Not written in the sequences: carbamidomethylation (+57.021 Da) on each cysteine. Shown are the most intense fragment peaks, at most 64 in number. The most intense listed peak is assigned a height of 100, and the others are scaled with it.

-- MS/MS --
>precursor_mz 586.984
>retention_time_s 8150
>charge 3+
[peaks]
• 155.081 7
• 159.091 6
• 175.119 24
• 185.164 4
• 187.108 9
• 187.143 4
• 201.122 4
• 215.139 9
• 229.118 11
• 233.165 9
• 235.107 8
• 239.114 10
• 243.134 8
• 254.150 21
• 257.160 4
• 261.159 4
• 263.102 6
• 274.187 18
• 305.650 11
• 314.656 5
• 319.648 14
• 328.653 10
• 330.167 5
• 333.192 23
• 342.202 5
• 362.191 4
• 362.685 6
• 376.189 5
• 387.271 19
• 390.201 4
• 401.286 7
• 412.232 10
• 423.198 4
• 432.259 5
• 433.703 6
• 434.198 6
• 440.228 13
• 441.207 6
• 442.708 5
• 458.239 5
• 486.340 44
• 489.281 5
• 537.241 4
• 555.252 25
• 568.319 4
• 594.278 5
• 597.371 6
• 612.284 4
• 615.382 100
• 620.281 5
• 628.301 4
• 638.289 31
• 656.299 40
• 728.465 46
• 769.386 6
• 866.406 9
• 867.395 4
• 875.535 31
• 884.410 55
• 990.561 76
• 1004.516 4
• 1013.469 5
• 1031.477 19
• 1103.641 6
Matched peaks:
175.119 y_1 +R
274.187 y_2 +V
387.271 y_3 +L
486.340 y_4 +V
615.382 y_5 +E
728.465 y_6 +L
875.535 y_7 +F
990.561 y_8 +D
1103.641 y_9 +L
239.114 b_2 +HT
441.207 b_4 +TT
555.252 b_5 +N
656.299 b_6 +T
328.653 b_6++
769.386 b_7 +L
884.410 b_8 +D
442.708 b_8++
1031.477 b_9 +F
257.160 y_2-NH3
597.371 y_5-H2O
423.198 b_4-H2O
537.241 b_5-H2O
638.289 b_6-H2O
319.648 b_6-H2O++
376.189 b_7-H2O++
866.406 b_8-H2O
433.703 b_8-H2O++
434.198 b_8-NH3++
1013.469 b_9-H2O
628.301 b_11-H2O++
187.143 TL-CO internal
201.122 LD-CO internal
215.139 TL internal
229.118 LD internal
233.165 FL-CO internal
235.107 DF-CO internal
243.134 LE internal
261.159 FL internal
263.102 DF internal
330.167 TLD internal
342.202 LEV internal
390.201 FLE internal
Putative peptide: HTTTNTLDFLEVLVR [confident]
Mods: none
Chemical formula: C78H127N21O25
Theoretical neutral mass: 1757.9312 Da
Intensity explained: 81%
Bonds covered: 12 of 14
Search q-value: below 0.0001
Organism: Aquifex aeolicus
Order not fixed by the main ion series: H1-T2

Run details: Organism of origin: Aquifex aeolicus. Experimental condition: strain: VF5; material: cells; medium: SME mineral medium with thiosulfate under H2/CO2; time: late exponential phase; extract: total protein extract (5% SDS), S-Trap digestion. Peptides were generated by digestion with trypsin. Instrument: Q Exactive (fragmentation by HCD).